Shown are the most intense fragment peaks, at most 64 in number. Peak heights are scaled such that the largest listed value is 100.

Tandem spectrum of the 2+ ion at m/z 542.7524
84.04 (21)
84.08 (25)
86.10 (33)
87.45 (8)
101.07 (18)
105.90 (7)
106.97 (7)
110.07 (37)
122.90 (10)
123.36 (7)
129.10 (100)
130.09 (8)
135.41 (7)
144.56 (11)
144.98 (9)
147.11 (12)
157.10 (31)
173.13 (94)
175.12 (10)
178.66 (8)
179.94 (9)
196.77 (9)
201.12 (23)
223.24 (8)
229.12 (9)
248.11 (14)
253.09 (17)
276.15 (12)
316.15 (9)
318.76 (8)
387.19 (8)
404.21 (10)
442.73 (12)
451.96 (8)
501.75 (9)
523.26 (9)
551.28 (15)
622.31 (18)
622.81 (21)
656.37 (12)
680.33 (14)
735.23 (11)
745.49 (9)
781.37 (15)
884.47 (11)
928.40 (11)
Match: GVM[Oxidation]TEFQEK, secure
Molecular formula: C46H73N11O17S | Theoretical neutral mass: 1083.4907 Da | Bonds covered: 7 of 8 | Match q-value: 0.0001 | Protein match: UTP--glucose-1-phosphate uridylyltransferase (LOC127355046, A0A8P4GLJ1) | Protein positions: 11-19 | Organism: Dicentrarchus labrax | Observed mass: 1083.490 Da
Matched peaks:
147.11,y1 +K
276.15,y2 +E
404.21,y3 +Q
551.28,y4 +F
680.33,y5 +E
781.37,y6 +T
928.40,y7 +M[Oxidation]
157.10,b2 +GV
130.09,y1-NH3
387.19,y3-NH3
129.10,a2
84.04,immonium E-H2O
84.08,immonium K-NH3
101.07,immonium Q

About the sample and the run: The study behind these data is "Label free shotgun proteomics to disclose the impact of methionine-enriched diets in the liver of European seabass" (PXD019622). Sample organism: Dicentrarchus labrax. Protein cleavage by trypsin. Acquired on Q Exactive.